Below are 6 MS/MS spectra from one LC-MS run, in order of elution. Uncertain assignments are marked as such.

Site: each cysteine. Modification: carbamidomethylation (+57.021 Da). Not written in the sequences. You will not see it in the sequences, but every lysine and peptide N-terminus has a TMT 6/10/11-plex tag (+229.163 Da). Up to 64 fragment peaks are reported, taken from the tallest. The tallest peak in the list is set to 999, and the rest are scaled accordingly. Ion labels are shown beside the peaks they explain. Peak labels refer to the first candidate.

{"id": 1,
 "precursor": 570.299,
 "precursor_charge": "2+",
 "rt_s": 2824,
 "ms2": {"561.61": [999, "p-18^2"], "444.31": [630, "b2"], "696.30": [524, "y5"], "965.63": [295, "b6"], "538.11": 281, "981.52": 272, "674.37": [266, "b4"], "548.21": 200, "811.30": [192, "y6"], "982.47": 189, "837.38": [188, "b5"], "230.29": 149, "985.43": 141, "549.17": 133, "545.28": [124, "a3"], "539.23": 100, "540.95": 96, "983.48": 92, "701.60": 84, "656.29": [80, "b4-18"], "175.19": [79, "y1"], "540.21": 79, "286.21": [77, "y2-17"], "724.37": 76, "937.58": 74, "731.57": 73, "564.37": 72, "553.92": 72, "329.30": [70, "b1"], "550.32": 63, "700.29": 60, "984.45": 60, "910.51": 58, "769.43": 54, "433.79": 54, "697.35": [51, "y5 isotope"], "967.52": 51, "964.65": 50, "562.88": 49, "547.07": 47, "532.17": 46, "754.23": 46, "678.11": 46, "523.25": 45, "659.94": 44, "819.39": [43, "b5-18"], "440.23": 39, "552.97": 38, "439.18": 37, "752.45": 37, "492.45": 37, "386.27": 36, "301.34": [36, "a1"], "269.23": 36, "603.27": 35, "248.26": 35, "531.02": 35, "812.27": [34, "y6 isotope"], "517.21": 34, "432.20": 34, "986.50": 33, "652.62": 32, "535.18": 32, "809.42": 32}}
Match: VDETYQR (0.65)
Neutral mass: 1138.583 Da

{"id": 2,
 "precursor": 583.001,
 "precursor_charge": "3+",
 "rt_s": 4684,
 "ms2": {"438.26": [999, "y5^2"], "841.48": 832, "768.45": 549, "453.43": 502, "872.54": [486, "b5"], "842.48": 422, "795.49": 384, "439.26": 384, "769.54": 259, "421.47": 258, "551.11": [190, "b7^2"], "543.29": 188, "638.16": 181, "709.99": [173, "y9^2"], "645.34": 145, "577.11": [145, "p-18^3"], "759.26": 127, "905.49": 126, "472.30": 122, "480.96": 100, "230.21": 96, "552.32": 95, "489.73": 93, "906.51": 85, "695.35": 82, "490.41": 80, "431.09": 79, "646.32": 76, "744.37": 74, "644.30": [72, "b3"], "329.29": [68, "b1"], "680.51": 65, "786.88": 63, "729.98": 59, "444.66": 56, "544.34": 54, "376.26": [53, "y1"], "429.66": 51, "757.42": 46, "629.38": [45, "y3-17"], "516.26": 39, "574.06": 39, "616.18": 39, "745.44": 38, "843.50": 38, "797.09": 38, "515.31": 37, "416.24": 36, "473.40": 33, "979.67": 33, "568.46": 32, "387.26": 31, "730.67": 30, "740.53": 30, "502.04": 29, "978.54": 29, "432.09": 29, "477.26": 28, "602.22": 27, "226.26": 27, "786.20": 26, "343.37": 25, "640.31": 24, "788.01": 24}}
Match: VWEIDTQNRK (0.90)
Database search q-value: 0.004
Species: Paratrimastix pyriformis
Neutral mass: 1745.981 Da

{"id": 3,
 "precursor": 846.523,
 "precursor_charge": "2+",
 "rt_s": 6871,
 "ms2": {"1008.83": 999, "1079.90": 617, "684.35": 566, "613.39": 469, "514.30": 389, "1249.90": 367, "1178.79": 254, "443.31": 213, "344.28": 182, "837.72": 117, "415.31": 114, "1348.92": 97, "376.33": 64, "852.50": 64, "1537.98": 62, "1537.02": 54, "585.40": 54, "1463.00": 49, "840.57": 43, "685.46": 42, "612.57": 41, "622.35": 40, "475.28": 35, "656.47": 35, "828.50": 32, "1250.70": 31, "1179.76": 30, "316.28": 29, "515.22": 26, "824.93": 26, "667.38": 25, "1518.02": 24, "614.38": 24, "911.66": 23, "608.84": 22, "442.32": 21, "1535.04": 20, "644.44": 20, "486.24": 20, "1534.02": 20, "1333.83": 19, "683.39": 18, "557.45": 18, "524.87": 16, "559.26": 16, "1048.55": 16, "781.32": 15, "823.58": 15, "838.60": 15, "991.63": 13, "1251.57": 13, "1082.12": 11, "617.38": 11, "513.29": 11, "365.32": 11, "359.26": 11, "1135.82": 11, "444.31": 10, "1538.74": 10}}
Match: none found
Neutral mass: 1691.031 Da

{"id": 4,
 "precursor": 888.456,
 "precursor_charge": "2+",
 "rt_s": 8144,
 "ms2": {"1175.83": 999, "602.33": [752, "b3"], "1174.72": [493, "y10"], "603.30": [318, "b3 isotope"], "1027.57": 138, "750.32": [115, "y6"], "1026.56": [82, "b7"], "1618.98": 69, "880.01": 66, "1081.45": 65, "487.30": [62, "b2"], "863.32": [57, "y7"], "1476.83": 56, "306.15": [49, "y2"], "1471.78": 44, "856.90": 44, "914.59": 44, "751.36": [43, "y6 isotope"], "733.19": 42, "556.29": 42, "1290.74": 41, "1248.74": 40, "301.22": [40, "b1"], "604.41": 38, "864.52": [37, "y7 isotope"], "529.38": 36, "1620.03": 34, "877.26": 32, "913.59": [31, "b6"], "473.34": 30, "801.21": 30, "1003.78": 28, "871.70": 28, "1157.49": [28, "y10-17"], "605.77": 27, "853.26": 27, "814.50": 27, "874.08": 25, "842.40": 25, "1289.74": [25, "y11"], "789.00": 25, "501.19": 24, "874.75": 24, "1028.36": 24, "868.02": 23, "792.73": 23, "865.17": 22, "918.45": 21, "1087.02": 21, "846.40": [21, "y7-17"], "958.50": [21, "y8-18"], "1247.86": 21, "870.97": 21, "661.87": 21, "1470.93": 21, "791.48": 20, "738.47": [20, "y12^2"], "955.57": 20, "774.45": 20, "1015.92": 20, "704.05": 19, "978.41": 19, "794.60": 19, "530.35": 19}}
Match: AWDPTLLPSMEMR (0.85)
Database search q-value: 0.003
Species: Paratrimastix pyriformis
Neutral mass: 1774.897 Da

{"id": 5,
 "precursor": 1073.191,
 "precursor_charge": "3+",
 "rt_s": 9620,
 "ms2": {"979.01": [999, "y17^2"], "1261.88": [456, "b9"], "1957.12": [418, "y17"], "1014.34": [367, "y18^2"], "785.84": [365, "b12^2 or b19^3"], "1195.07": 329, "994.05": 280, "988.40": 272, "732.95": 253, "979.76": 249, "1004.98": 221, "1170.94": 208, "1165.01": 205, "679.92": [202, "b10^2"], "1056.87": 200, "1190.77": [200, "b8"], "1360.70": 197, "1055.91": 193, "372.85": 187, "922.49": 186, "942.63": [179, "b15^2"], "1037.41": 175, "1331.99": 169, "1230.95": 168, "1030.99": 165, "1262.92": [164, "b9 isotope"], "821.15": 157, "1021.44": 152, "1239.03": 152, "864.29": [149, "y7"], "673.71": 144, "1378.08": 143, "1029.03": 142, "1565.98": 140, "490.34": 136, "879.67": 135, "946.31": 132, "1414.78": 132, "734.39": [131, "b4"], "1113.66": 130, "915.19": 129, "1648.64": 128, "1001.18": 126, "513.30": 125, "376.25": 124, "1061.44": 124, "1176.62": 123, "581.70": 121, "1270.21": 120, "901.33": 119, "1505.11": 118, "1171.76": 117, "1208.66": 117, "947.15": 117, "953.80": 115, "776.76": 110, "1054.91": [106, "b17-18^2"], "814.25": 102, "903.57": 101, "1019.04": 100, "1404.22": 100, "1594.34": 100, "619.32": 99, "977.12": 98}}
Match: LLYDHTAFAPPDSPEELVEMLNDTDR (0.90)
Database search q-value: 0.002
Species: Paratrimastix pyriformis
Neutral mass: 3216.551 Da

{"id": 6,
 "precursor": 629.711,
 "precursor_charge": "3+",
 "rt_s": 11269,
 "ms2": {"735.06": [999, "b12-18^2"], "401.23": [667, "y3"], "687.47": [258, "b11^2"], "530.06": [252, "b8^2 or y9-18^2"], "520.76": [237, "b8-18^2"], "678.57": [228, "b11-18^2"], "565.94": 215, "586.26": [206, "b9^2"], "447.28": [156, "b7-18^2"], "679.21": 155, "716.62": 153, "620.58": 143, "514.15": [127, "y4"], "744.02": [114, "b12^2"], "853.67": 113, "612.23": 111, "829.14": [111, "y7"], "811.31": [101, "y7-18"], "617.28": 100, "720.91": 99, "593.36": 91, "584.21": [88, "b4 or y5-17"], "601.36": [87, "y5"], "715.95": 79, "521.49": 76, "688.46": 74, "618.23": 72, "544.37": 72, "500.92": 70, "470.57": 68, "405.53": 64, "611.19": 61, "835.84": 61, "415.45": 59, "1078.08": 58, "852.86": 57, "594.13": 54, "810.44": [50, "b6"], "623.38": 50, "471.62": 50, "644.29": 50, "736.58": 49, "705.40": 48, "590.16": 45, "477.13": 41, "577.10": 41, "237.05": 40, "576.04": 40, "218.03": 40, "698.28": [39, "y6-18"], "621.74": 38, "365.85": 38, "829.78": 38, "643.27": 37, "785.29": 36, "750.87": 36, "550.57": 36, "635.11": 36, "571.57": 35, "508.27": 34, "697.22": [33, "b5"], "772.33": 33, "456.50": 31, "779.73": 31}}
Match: AAIVLLTFLDSLPER (0.98)
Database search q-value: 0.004
Species: Paratrimastix pyriformis
Neutral mass: 1886.111 Da

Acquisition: The sample derives from Paratrimastix pyriformis. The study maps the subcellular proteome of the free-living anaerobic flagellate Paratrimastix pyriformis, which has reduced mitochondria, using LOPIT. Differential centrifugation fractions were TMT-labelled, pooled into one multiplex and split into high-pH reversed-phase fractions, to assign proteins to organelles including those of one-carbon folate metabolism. The enzyme used for digestion was trypsin. Acquisition details: instrument Orbitrap Fusion, fragmentation CID. Fragment masses are of low resolution, good to about 0.5 m/z.